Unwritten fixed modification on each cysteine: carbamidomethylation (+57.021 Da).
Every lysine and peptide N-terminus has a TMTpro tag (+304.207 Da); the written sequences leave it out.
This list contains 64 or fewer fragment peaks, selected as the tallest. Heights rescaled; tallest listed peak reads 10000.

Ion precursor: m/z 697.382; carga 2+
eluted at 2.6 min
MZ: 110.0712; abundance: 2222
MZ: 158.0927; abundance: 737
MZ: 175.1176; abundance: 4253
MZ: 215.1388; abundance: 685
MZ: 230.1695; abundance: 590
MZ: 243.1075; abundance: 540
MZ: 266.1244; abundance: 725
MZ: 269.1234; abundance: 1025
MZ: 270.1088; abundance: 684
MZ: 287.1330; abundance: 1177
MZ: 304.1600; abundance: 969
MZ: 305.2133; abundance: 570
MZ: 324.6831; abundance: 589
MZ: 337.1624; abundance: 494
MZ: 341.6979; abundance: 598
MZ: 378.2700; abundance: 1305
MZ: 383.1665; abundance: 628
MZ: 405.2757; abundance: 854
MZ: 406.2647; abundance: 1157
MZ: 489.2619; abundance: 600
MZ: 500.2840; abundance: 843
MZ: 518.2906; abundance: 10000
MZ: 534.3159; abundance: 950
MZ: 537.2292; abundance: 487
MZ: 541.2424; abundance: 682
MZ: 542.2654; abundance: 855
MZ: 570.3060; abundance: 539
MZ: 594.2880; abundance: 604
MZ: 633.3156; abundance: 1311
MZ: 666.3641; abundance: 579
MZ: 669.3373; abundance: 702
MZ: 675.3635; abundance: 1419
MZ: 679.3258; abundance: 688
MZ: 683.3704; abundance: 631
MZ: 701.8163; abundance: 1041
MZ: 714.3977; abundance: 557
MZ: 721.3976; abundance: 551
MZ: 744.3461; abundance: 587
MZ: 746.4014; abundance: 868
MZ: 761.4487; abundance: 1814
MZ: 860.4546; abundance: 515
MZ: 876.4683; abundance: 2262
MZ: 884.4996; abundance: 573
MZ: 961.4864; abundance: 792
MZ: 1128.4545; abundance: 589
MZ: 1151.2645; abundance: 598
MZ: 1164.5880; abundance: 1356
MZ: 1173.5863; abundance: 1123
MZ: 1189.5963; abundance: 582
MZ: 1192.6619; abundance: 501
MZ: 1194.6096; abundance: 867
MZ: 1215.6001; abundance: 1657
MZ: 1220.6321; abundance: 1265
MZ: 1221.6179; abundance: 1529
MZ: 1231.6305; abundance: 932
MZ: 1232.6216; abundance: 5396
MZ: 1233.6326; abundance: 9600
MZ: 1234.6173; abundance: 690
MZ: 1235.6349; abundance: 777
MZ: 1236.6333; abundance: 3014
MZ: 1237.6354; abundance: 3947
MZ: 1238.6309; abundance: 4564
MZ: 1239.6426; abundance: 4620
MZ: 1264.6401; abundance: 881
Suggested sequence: TQNIDTLER
Est. probability: 99%
Modified residues: only the fixed ones
Calculated mass: 1392.7533 Da
Explained intensity: 30%
From protein: NAD-dependent protein deacetylase sirtuin-2 (SIRT2, Q8IXJ6)
Protein positions: 166-174
Observed mass: 1392.749 Da
Cleavage: one end was not made by the enzyme
Fragment assignments: 158.0927 y1-NH3 | 175.1176 y1 | 287.1330 y2-NH3 | 304.1600 y2 | 305.2133 whole tag | 378.2700 a1 | 406.2647 b1 | 500.2840 y4-H2O | 518.2906 y4 | 534.3159 b2 | 633.3156 y5 | 746.4014 y6 | 761.4487 b4 | 860.4546 y7 | 876.4683 b5

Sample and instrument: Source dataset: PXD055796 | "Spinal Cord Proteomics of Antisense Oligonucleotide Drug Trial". Source organism: Homo sapiens. Experimental condition: run type: fraction series; material: spinal cord tissue; extract: high-pH reversed-phase peptide fraction; fraction: 43. Cleaved with trypsin. Note that the data were acquired on Orbitrap Astral with HCD fragmentation.